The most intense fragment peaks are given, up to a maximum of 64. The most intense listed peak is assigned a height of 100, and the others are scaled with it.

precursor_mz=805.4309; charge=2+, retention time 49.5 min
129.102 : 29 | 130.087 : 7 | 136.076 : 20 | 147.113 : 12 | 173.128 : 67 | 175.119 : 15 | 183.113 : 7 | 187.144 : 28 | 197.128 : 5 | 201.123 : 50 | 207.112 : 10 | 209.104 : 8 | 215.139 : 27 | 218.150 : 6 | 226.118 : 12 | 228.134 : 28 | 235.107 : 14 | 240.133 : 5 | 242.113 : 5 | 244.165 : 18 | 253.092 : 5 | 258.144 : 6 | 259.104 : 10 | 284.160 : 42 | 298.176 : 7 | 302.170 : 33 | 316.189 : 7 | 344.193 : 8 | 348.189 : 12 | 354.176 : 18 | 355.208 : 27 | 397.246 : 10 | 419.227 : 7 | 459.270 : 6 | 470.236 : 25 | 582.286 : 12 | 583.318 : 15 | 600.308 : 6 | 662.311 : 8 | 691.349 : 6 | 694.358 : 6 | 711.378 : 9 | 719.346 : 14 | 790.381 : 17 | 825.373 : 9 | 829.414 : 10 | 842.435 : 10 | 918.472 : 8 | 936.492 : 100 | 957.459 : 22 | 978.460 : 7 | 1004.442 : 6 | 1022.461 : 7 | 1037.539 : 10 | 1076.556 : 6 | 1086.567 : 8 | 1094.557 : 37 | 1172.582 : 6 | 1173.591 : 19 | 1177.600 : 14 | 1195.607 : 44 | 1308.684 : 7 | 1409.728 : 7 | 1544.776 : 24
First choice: TVTLTGTPQQIDHAK
Reliability: confident
Elemental formula: C69H116N20O24; Precursor neutral mass: 1608.847 Da; Residues the ladder does not order: T1-V2, P8-Q9
Ion assignments:
y8: 936.49
a2: 173.13
b2: 201.12
y11: 1195.61
b3-H2O: 284.16
y10: 1094.56
b3: 302.17
y1-H2O: 129.10
internal TL-CO: 187.14
y3: 355.21
internal TL: 215.14
y4: 470.24
internal PQQ: 354.18
y5: 583.32
y11-H2O: 1177.60
internal PQQIDH: 719.35
internal PQQID: 582.29
internal PQ: 226.12
y1: 147.11
y9: 1037.54
b4-H2O: 397.25
y6: 711.38
internal HA: 209.10
y8-H2O: 918.47
internal TLT-H2O: 298.18
b2-H2O: 183.11
y12: 1308.68
y13: 1409.73
y1-NH3: 130.09
internal TLT: 316.19
y6-NH3: 694.36
y2: 218.15
y10-H2O: 1076.56
internal TL-H2O: 197.13
internal DH: 253.09

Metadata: Sample origin: Schistosoma mansoni. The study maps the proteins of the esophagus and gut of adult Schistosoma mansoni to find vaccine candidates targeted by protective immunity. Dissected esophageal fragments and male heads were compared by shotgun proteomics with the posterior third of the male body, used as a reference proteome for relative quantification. Sample details: material: male posterior third (back end); time: adult, 45 days after mouse infection; sex: male. Protease for the digest: trypsin.